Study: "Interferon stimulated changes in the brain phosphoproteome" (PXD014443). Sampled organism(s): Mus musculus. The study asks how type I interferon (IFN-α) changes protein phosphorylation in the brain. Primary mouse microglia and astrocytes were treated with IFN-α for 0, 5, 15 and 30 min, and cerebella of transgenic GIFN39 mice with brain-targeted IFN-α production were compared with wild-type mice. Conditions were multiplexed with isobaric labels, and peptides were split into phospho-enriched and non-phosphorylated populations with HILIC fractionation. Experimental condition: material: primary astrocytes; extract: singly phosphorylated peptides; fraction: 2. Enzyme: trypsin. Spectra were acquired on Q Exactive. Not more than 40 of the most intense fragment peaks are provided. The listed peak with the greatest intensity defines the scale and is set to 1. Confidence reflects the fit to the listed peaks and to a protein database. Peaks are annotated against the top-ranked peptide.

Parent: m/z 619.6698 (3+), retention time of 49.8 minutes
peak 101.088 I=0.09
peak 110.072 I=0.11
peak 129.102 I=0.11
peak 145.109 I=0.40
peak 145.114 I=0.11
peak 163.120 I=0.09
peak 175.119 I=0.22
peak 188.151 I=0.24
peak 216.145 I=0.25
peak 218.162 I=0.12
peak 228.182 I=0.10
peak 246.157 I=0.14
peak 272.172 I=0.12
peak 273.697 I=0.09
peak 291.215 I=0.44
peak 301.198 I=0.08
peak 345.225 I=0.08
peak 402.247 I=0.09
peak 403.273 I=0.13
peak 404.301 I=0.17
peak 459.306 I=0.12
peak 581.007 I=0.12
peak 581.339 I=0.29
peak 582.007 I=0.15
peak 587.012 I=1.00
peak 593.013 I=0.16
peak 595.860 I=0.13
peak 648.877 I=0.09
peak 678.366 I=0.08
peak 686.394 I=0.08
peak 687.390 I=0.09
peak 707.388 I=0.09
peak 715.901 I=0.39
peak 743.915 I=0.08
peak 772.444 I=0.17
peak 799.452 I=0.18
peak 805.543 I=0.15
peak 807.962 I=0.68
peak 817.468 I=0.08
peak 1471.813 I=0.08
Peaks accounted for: 587.012 is prec-98^3; 291.215 is y1; 145.109 is cleaved tag; 715.901 is y10-98^2; 216.145 is b1; 188.151 is a1; 772.444 is y11-98^2; 404.301 is y2; 805.543 is y4; 403.273 is y4^2; 595.860 is y7^2; 402.247 is internal-K(itraq4)E; 687.390 is y9-98^2; 678.366 is b10-98^2
Rank 1: (itraq4)-ALGNS(ph)NRDK(itraq4)EIK(itraq4) (confident)
Mods: an iTRAQ 4-plex tag on the N-terminus, phosphorylation on S5, an iTRAQ 4-plex tag on K9 and an iTRAQ 4-plex tag on K12
Elemental formula: C67[13C]9H134N22[15N]3O26P
Precursor mass error: -0.4 ppm
Intensity explained: 50%
Bond coverage: 5 of 11
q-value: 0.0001
Measured neutral mass: 1855.988 Da